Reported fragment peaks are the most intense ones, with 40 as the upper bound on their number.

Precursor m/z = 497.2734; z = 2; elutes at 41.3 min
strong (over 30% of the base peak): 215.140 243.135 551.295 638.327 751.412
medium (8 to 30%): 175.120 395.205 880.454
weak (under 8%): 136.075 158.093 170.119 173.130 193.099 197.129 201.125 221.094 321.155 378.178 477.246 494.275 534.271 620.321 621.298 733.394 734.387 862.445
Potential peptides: {"LEISGVGYR": 0.99}
Modifications: none
Molecular formula: C44H72N12O14
Precursor error: +3.2 ppm
Protein match: Large ribosomal subunit protein uL6 (rplF, Q57CS3)
Taxon: Brucella abortus
Observed mass: 992.532 Da
Stretches of unproven order: G7-Y8
What each peak is:
| m/z | ion |
|---|---|
| 175.120 | y1 |
| 395.205 | y3 |
| 494.275 | y4 |
| 551.295 | y5 |
| 638.327 | y6 |
| 751.412 | y7 |
| 880.454 | y8 |
| 243.135 | b2 |
| 158.093 | y1-NH3 |
| 321.155 | y2-NH3 |
| 378.178 | y3-NH3 |
| 477.246 | y4-NH3 |
| 534.271 | y5-NH3 |
| 620.321 | y6-H2O |
| 621.298 | y6-NH3 |
| 733.394 | y7-H2O |
| 734.387 | y7-NH3 |
| 862.445 | y8-H2O |
| 215.140 | a2 |
| 173.130 | internal-IS-CO |
| 193.099 | internal-GY-CO |
| 201.125 | internal-IS |
| 221.094 | internal-GY |
| 136.075 | Y immonium |

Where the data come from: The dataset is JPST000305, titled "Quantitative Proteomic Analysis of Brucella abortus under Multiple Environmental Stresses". Taxonomy: Brucella abortus. Experimental condition: strain: 104-M; material: cells. Digestion was done with trypsin. MS used: Q Exactive.